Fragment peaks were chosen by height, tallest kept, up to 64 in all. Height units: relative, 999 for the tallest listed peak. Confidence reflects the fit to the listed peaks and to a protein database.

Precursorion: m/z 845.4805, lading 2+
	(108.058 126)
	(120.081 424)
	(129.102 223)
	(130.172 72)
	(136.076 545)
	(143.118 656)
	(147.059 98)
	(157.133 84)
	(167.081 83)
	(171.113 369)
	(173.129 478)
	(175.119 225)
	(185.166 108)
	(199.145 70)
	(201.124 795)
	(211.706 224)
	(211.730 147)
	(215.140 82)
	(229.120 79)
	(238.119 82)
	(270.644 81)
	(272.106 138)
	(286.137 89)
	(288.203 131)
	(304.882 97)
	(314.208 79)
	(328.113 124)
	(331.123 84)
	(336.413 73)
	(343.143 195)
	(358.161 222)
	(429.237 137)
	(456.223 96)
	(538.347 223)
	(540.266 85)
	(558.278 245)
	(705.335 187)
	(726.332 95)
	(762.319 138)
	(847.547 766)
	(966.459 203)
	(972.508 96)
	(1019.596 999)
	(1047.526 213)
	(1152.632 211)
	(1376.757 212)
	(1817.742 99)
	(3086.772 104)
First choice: TVIDEIGDPLVHLIR
ID confidence: 99%
PTMs: none
Elemental formula: C76H128N20O23
Error: +0.2 ppm
Matched intensity: 57%
Protein match: Chemotaxis protein CheA (cheA, P29072)
Order not shown by the fragments: T1-V2, G7-D8, P9-V11, H12-L13
Annotated peaks:
y9: 1019.60
b2: 201.12
y7: 847.55
internal IG-CO: 143.12
a2: 173.13
internal IG: 171.11
b5: 558.28
y1: 175.12
y4: 538.35
internal IDE: 358.16
y12: 1376.76
b11: 1152.63
b4: 429.24
y2: 288.20
b5-H2O: 540.27
internal ID: 229.12
b3: 314.21

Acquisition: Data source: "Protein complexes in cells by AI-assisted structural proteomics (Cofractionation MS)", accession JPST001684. Sample source (organism): Bacillus subtilis subsp. subtilis str. 168. The sample: strain: 168. Digestion of the proteins employed trypsin. Mass spectrometer: Q Exactive.